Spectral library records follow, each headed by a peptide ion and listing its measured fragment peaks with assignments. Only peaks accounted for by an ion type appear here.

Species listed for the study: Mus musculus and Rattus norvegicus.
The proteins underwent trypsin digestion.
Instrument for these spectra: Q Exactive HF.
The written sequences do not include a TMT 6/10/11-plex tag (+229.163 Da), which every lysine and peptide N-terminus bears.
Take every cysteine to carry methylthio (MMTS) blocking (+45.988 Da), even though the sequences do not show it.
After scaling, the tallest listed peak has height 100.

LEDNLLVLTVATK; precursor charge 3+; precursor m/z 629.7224
• 230.169 — 100.0 whole tag
• 315.257 — 10.1 a1
• 343.252 — 15.1 b1
• 376.273 — 54.5 y1
• 472.294 — 8.2 b2
• 477.321 — 33.3 y2
• 548.358 — 45.2 y3
• 587.321 — 46.8 b3
• 647.426 — 17.8 y4
• 701.362 — 63.7 b4
• 748.475 — 15.4 y5
• 786.450 — 12.2 a5
• 814.445 — 61.9 b5
• 927.529 — 43.3 b6
• 1026.597 — 18.3 b7
Conf.: confident

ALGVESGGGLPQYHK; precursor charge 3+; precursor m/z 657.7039
• 110.071 — 35.7 imm(H)
• 198.123 — 11.1 internal PQ-CO
• 226.117 — 34.4 internal PQ
• 230.169 — 100.0 whole tag
• 257.169 — 23.7 y2++
• 273.210 — 22.3 a1
• 301.205 — 42.3 b1
• 338.700 — 11.2 y3++
• 376.273 — 61.2 y1
• 386.294 — 10.3 a2
• 414.288 — 26.1 b2
• 451.255 — 80.9 y5++
• 471.310 — 68.9 b3
• 513.331 — 61.3 y2
• 542.382 — 21.1 a4
• 570.378 — 45.6 b4
• 676.394 — 35.6 y3
• 699.420 — 38.0 b5
• 786.451 — 10.4 b6
• 843.471 — 10.6 b7
• 900.495 — 11.7 b8
• 901.504 — 44.7 y5
• 957.514 — 82.9 b9
• 1070.598 — 46.4 b10
Conf.: confident

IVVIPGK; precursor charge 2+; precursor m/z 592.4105
• 230.169 — 100.0 whole tag
• 315.257 — 26.8 a1
• 343.252 — 57.8 b1
• 376.273 — 15.8 y1
• 414.324 — 4.6 a2
• 433.293 — 3.7 y2
• 442.320 — 32.2 b2
• 513.393 — 2.0 a3
• 530.347 — 60.4 y3
• 541.388 — 27.3 b3
• 643.431 — 13.2 y4
• 654.472 — 23.7 b4
• 742.498 — 10.3 y5
• 841.567 — 12.1 y6
Conf.: confident

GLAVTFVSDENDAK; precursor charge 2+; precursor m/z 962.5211
• 120.080 — 8.4 imm(F)
• 230.169 — 100.0 whole tag
• 259.195 — 8.6 a1
• 287.190 — 53.2 b1
• 372.279 — 40.4 a2
• 376.273 — 20.9 y1
• 400.273 — 55.1 b2
• 443.316 — 15.2 a3
• 447.310 — 57.0 y2
• 471.310 — 72.3 b3
• 545.309 — 7.8 y3-NH3
• 570.378 — 41.9 b4
• 671.427 — 32.4 b5
• 805.422 — 21.3 y5
• 818.490 — 15.8 b6
• 917.561 — 14.3 b7
• 953.510 — 20.6 p-H2O++
• 1007.481 — 22.6 y7
• 1119.616 — 13.4 b9
• 1253.617 — 14.4 y9
• 1354.662 — 22.4 y10
• 1477.720 — 26.4 b12
• 1524.760 — 7.5 y12
Conf.: confident

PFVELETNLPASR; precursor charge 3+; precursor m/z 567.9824
• 120.080 — 4.5 imm(F)
• 141.101 — 13.9 internal PA-CO
• 158.092 — 10.9 y1-NH3
• 169.096 — 12.5 internal PA
• 175.118 — 17.1 y1
• 215.138 — 5.4 internal EL-CO
• 215.623 — 6.4 y4++
• 216.097 — 11.7 internal TN
• 230.169 — 38.7 whole tag
• 243.133 — 6.0 internal EL
• 245.123 — 8.9 y2-NH3
• 256.127 — 5.1 internal PAS
• 262.149 — 6.0 y2
• 316.160 — 4.4 y3-NH3
• 333.186 — 12.0 y3
• 413.212 — 14.7 y4-NH3
• 430.238 — 90.0 y4
• 446.294 — 30.2 a2
• 474.289 — 60.7 b2
• 543.322 — 16.9 y5
• 545.362 — 17.8 a3
• 573.357 — 47.8 b3
• 640.340 — 4.2 y6-NH3
• 657.364 — 22.7 y6
• 674.403 — 12.1 a4
• 702.399 — 100.0 b4
• 741.386 — 4.8 y7-NH3
• 758.411 — 25.3 y7
• 815.482 — 30.0 b5
• 869.442 — 4.4 y8-H2O
• 870.430 — 6.8 y8-NH3
• 887.455 — 9.0 y8
• 944.524 — 17.8 b6
• 1045.573 — 4.3 b7
• 1159.612 — 6.0 b8
Conf.: confident